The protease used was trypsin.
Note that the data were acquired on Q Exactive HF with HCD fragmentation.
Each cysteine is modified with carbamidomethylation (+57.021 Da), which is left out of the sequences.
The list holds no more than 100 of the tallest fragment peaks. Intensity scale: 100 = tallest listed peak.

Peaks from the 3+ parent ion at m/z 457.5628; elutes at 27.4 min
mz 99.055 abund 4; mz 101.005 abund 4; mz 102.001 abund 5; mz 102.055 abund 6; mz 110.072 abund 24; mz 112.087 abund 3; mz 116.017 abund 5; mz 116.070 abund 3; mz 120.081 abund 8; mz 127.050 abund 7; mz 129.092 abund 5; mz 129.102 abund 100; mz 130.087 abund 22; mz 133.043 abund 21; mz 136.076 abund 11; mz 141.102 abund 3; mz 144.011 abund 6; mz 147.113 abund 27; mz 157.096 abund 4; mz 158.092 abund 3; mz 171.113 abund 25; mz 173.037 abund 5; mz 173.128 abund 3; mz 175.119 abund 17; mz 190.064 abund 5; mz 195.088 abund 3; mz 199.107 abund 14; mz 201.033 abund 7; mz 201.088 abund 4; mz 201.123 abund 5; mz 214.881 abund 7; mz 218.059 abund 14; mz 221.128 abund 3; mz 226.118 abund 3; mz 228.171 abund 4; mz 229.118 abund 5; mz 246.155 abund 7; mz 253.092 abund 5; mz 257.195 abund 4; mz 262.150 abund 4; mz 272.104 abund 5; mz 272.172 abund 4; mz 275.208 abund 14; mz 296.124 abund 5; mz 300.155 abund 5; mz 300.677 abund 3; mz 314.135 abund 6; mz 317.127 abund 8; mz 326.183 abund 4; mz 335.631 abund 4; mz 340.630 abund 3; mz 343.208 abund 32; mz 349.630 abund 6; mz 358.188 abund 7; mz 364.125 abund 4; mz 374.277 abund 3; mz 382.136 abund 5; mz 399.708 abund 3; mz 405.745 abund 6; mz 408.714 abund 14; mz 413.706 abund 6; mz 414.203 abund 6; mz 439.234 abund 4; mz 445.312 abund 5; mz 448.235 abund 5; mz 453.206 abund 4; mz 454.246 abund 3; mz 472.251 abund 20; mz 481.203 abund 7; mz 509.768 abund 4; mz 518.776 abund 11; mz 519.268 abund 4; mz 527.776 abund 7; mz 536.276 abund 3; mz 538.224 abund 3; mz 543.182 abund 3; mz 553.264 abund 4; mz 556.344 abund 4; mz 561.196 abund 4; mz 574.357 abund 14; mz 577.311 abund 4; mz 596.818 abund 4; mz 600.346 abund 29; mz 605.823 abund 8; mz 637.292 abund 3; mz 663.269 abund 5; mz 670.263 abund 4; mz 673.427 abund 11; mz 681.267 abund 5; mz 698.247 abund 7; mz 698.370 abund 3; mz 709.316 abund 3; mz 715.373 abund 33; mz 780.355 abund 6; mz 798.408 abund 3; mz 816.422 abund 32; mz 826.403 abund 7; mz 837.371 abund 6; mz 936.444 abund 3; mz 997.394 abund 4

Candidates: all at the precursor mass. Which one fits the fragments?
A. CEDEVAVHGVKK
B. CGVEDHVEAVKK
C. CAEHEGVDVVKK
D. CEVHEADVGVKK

Best fit: B

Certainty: 99%
Marked peaks: imm. E (102.055) | imm. H (110.072) | y1-H2O (129.102) | y1-NH3 (130.087) | a1 (133.043) | y1 (147.113) | a2 (190.064) | b2 (218.059) | y2-H2O (257.195) | y2 (275.208) | internal-VEA (300.155) | b3 (317.127) | b6-H2O²⁺ (340.630) | b6²⁺ (349.630) | internal-EDH-H2O (364.125) | y3 (374.277) | internal-EDH (382.136) | y7²⁺ (405.745) | y4 (445.312) | y8-H2O²⁺ (454.246) | internal-VEDH (481.203) | y9-H2O²⁺ (518.776) | y9-NH3²⁺ (519.268) | y9²⁺ (527.776) | b5-H2O (543.182) | y5-H2O (556.344) | b5 (561.196) | y5 (574.357) | y10²⁺ (577.311) | y11-H2O²⁺ (596.818) | y11²⁺ (605.823) | a6 (670.263) | y6 (673.427) | b6 (698.247) | b9 (997.394)